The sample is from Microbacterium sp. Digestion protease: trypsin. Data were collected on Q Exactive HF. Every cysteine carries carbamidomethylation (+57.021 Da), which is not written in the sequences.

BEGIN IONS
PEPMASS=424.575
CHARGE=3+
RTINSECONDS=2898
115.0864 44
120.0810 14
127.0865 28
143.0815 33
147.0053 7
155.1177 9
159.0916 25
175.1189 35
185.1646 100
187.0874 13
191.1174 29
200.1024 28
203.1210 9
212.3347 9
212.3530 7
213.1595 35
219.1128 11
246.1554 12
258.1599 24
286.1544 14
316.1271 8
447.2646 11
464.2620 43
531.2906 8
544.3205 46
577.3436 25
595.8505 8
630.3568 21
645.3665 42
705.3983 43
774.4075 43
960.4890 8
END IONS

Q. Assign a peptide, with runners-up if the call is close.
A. LVVWETPSGKR 99%

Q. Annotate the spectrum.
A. W immonium (159.0916); y1 (175.1189); a2 (185.1646); b2 (213.1595); internal VW-CO (258.1599); internal VW (286.1544); internal WE (316.1271); y4 (447.2646); y5 (544.3205); y6 (645.3665); y7 (774.4075); y8 (960.4890)
Probably mixed in: AAGALAFAR (2+, m/z 424.24): b2 (143.0815); b3 (200.1024); y2 (246.1554); y4 (464.2620); y5 (577.3436); y7 (705.3983)